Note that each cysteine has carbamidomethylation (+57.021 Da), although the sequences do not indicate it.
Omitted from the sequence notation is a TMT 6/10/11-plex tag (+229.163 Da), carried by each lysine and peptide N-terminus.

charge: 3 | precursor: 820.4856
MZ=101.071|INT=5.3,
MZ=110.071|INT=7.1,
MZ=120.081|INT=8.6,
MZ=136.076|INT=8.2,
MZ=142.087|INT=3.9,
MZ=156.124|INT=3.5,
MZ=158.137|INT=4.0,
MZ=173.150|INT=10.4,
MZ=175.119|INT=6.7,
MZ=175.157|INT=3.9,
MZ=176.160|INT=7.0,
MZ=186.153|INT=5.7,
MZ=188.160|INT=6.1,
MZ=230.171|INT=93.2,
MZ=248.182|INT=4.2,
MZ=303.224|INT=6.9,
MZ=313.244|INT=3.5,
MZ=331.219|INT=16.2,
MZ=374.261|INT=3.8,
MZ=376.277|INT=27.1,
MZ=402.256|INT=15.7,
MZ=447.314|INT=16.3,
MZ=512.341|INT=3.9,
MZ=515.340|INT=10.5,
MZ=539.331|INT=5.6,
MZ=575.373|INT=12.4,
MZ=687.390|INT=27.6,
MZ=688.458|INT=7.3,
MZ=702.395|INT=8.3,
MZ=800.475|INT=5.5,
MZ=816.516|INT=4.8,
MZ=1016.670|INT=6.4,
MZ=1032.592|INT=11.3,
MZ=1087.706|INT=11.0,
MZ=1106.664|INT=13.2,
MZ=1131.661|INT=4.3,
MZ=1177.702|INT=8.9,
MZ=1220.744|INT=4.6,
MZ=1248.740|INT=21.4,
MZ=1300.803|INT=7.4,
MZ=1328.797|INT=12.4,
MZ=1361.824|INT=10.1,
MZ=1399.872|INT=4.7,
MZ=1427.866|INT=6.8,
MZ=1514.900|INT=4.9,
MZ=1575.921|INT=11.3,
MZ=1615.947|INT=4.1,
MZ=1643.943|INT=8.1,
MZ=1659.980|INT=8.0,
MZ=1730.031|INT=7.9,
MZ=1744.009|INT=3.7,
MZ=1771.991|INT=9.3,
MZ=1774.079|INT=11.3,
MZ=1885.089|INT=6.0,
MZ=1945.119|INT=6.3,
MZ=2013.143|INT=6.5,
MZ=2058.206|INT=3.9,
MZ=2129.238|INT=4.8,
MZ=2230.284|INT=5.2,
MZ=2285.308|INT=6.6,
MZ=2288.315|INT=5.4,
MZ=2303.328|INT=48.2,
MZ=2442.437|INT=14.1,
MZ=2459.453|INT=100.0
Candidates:
1) TALGDIGNKVSEQLQAK, high
Mods: only the fixed ones | Chemical formula: C99[13C]12H190N25[15N]3O33 | Precursor error: -0.6 ppm | Intensity explained: 62% | Bonds covered: 13 of 16 | Protein match: G2/mitotic-specific cyclin-B1 (CCNB1, P14635) | Location: 43-59 | Protein's organism: Homo sapiens | Residues the ladder does not order: G4-D5, G7-K9
Identified fragments: immonium Q at 101.071; whole tag at 230.171; a1 at 303.224; b1 at 331.219; a2 at 374.261; y1 at 376.277; b2 at 402.256; y2 at 447.314; b3 at 515.340; y3 at 575.373; b5 at 687.390; y4 at 688.458; b6 at 800.475; y5 at 816.516; y7 at 1032.592; y8 at 1131.661; a9 at 1300.803; b9 at 1328.797; a10 at 1399.872; b10 at 1427.866; b11 at 1514.900; a12 at 1615.947; b12 at 1643.943; y11 at 1659.980; a13 at 1744.009; b13 at 1771.991; b14 at 1885.089; y14 at 1945.119; b15 at 2013.143; y15 at 2058.206; y16 at 2129.238; precursor at 2459.453

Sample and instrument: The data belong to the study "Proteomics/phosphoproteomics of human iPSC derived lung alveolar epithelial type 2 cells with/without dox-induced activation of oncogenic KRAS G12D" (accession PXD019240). Origin (species): Homo sapiens. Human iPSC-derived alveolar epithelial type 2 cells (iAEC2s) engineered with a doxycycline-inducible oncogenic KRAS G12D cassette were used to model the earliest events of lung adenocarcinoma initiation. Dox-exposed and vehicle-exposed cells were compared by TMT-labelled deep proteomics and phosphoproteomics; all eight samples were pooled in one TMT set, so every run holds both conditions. Enzyme used for proteolysis: trypsin. Mass spectrometer used: Q Exactive HF-X. Charge deconvolution was applied to those fragments whose charge was readable.